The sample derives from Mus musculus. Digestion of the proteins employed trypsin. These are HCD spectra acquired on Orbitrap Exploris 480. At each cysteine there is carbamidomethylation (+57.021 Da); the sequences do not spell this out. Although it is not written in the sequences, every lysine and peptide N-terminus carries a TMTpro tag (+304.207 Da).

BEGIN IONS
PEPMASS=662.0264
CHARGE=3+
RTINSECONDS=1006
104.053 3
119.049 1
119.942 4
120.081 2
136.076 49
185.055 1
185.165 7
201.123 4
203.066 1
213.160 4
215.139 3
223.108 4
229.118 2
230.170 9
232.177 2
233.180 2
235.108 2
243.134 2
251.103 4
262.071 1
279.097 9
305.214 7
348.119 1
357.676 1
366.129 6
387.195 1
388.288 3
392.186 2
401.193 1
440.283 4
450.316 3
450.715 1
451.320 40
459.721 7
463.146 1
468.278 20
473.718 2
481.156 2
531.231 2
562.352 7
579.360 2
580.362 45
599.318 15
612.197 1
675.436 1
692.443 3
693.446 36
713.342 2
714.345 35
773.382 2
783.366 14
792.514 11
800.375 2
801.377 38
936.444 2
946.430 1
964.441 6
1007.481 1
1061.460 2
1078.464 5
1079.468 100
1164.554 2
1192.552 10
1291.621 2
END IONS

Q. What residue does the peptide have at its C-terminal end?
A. Lysine, written K.

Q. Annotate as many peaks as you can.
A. b6 at 1079.468 | Imm-Y at 136.076 | y2 at 580.362 | y1 at 451.320 | b4 at 801.377 | y3 at 693.446 | b3 at 714.345 | b1 at 468.278 | b2 at 599.318 | b4-H2O at 783.366 | y4 at 792.514 | b7 at 1192.552 | int. YD at 279.097 | int. IV-CO at 185.165 | y2-H2O at 562.352 | tag ion at 305.214 | int. DSY at 366.129 | b5 at 964.441 | int. DI-CO at 201.123 | int. SY-CO at 223.108 | a1 at 440.283 | int. SY at 251.103 | int. IV at 213.160 | int. LE-CO at 215.139 | Imm-M at 104.053 | int. LE at 243.134 | int. DSYD at 481.156 | a5 at 936.444 | a4 at 773.382 | a7 at 1164.554 | b8 at 1291.621 | int. DI at 229.118 | b6-H2O at 1061.460 | b5-H2O at 946.430 | int. DS at 203.066 | y3-H2O at 675.436 | int. DSY-H2O at 348.119 | int. DS-H2O at 185.055

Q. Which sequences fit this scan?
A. YMDSYDIVLEK - 0.99

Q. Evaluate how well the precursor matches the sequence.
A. Using the theoretical m/z of 662.0246, one obtains an error of +2.7 ppm.

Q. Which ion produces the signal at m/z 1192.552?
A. The peak at m/z 1192.552 is b7: the first 7 residues (YMDSYDI), charge 1+.